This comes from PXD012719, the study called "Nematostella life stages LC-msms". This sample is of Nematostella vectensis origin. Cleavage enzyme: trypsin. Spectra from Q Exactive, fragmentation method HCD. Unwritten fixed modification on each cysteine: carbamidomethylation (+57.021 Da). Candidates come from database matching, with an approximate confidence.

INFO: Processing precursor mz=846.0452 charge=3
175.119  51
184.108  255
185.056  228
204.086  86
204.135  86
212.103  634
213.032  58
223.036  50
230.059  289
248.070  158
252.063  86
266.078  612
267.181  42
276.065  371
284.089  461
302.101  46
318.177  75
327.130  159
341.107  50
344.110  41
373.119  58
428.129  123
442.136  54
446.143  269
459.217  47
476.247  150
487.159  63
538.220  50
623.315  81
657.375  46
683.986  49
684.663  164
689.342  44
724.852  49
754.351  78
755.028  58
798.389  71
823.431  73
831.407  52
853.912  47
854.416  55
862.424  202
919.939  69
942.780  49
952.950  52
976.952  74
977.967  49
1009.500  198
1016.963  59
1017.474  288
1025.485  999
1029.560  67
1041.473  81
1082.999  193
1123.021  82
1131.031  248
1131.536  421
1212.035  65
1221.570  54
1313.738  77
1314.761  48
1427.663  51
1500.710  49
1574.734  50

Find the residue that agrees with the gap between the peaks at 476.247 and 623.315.
A difference of 147.068 is observed; it matches phenylalanine (F), residue mass 147.068.

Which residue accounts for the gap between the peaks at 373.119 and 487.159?
Difference 114.040, in line with asparagine (N) (residue mass 114.043).

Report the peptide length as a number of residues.
Its length is 23 residues.

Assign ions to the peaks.
204.135 [y2] | 248.070 [a2] | 276.065 [b2] | 284.089 [DGE-H2O internal] | 302.101 [DGE internal] | 318.177 [y3] | 327.130 [DPN internal] | 373.119 [b3] | 459.217 [y5-NH3] | 476.247 [y5] | 487.159 [b4] | 623.315 [y6] | 689.342 [y13++] | 724.852 [y14++] | 798.389 [y15++] | 823.431 [y8] | 853.912 [y16-NH3++] | 854.416 [y16-NH3++ 13C] | 862.424 [y16++] | 919.939 [y17++] | 976.952 [y18++] | 1009.500 [y10] | 1016.963 [y19-NH3++] | 1025.485 [y19++] | 1131.031 [y21++] | 1131.536 [y21++ 13C] | 1221.570 [y12]

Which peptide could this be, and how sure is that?
1. CDPNPNDQFARPDGESLFGTNGK (prob. 99%)

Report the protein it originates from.
Uncharacterized protein (NEMVEDRAFT_v1g240817, A7RUP7), residues 356 to 378.

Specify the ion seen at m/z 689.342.
That's y13++ at m/z 689.342, in other words the last 13 residues (RPDGESLFGTNGK), charge 2+.